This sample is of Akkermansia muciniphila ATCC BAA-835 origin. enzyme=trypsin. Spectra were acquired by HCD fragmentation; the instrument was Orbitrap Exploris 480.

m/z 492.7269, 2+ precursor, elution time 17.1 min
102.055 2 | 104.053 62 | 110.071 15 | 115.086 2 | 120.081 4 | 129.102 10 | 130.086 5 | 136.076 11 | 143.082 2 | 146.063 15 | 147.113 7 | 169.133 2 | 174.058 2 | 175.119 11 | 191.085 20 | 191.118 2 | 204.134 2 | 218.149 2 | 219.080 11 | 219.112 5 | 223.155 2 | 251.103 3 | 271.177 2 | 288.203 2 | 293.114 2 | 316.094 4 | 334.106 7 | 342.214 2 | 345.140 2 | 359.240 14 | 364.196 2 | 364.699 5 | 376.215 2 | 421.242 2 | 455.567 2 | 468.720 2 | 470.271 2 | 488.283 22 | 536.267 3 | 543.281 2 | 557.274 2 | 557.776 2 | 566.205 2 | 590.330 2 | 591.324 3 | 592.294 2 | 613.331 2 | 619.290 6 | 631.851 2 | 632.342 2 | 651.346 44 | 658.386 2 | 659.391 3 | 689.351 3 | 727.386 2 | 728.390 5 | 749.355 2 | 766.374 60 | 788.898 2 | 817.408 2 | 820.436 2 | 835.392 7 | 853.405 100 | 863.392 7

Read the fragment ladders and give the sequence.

The neutral mass of the precursor (m/z 492.7269, 2+) is 983.439 Da.

Starting from water plus a proton (19.018), the y series reads from the C-terminus:
y1 175.119: +156.101 = R
y2 288.203: +113.084 = L/I
y3 359.240: +71.037 = A
y4 488.283: +129.043 = E
y5 651.346: +163.063 = Y
y6 766.374: +115.028 = D
y7 853.405: +87.031 = S
MH+ - last y ion: 131.04 = M

In the b series, reading runs from the N-terminus and begins at a proton (1.007):
b2 219.080: +218.073 = maybe A + M(+15.99), or M + S; order not shown
b3 334.106: +115.026 = D

matched_peptide = MSDYEAIR; calculated_mass = 983.438 Da. The ladders do not distinguish L from I.

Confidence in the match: 99%
Fragment ions:
y1	175.119
y2	288.203
y3	359.240
y4	488.283
y5	651.346
y6	766.374
y7	853.405
b2	219.080
b3	334.106
y2-NH3	271.177
y3-NH3	342.214
y4-H2O	470.271
y7-H2O	835.392
b3-H2O	316.094
a2	191.085
int. YE	293.114
immonium E	102.055
immonium M	104.053
immonium Y	136.076